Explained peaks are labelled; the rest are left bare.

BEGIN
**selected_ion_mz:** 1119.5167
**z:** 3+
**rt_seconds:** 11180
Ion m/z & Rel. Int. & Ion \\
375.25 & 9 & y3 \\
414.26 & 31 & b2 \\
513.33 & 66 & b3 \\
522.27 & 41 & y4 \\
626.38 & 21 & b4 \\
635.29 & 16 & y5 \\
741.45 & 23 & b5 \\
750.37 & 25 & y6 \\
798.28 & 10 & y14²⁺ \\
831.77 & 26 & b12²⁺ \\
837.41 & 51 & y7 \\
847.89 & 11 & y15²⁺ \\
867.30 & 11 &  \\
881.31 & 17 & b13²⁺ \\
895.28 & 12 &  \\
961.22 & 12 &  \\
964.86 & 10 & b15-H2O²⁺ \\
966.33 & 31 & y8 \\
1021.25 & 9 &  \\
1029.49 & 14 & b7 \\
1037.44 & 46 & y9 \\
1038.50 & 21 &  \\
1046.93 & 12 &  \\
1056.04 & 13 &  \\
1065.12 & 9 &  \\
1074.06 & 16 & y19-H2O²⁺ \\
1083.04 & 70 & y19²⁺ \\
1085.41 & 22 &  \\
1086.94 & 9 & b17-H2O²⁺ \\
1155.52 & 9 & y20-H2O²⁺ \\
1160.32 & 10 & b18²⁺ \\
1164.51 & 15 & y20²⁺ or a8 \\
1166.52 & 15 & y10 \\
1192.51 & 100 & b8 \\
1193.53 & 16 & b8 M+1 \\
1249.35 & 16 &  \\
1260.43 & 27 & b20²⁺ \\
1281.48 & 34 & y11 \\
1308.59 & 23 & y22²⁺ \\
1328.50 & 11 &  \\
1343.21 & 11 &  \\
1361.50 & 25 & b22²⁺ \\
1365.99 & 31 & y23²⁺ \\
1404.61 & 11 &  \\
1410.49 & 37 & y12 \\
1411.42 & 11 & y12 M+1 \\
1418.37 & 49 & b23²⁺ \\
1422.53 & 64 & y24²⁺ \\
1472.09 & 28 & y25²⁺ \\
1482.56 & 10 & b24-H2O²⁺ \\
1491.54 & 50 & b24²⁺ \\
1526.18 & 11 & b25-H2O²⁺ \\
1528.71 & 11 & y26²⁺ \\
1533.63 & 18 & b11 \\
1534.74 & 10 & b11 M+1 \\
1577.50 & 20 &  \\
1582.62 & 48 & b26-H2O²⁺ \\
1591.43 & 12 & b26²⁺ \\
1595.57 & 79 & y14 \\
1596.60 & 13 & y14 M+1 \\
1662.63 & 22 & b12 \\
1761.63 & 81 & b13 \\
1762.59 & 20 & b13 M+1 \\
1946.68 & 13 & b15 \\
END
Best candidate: (tmt)-ALVLDC(triox)HYPEDEVGQEDEAESDIFSIR, 0.90
PTMs: a TMT 6/10/11-plex tag on the N-terminus and trioxidation on C6
Molecular formula: C140[13C]4H219N34[15N]O55S
Precursor mass error: +1.2 ppm
Intensity explained: 88%
Bond coverage: 21 of 26
Protein: Complement component 1 Q subcomponent-binding protein, mitochondrial (C1QBP, Q07021)
Position in protein: 181-207
Protein's organism: Homo sapiens
Precursor neutral mass: 3355.528 Da

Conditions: The sample analysed here came from Homo sapiens. Proteolytic enzyme: trypsin. Peptides were fragmented with CID and the spectra were recorded on Orbitrap Fusion Lumos. Fragments were measured at unit resolution, so match them within 0.5 m/z.